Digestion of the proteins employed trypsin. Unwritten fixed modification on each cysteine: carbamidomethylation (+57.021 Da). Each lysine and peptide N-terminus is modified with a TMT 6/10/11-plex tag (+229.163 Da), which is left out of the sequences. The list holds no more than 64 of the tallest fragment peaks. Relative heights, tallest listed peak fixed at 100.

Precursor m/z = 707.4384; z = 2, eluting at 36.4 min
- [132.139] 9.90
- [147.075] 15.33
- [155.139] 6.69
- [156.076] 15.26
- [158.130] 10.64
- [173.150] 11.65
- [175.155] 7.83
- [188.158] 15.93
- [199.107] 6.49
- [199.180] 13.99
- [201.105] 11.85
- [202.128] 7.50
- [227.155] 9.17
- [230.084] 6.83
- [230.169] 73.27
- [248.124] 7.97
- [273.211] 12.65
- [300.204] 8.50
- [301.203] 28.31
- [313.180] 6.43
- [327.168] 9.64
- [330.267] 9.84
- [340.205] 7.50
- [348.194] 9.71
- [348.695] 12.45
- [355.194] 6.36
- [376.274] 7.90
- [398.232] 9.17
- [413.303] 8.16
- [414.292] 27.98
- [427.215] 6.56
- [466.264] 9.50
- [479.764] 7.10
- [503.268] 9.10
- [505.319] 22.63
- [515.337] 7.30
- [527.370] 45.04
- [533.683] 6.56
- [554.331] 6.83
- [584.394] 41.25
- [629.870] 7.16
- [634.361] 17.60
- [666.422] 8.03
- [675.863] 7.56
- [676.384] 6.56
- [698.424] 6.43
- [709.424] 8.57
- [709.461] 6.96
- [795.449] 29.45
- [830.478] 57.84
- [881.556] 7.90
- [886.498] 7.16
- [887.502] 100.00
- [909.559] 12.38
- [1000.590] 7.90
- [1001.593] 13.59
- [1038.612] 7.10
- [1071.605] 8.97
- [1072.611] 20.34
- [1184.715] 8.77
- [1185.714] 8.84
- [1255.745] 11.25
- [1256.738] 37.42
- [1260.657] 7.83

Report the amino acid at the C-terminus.
K (lysine).

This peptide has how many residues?
Its length is 9 residues.

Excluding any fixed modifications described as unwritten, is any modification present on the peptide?
Negative.

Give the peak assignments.
230.169 (cleaved tag), 273.211 (a1), 301.203 (b1), 376.274 (y1), 414.292 (b2), 505.319 (y2), 527.370 (b3), 584.394 (b4), 634.361 (y3), 698.424 (prec-H2O 2+), 830.478 (y5), 887.502 (y6), 909.559 (b7), 1000.590 (y7), 1038.612 (b8)

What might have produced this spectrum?
  ALLGPVEEK | 0.99

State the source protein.
Guanosine nucleotide diphosphate dissociation inhibitor (HaLaN_10276, A0A699Z4P5, Haematococcus lacustris), residues 305 to 313.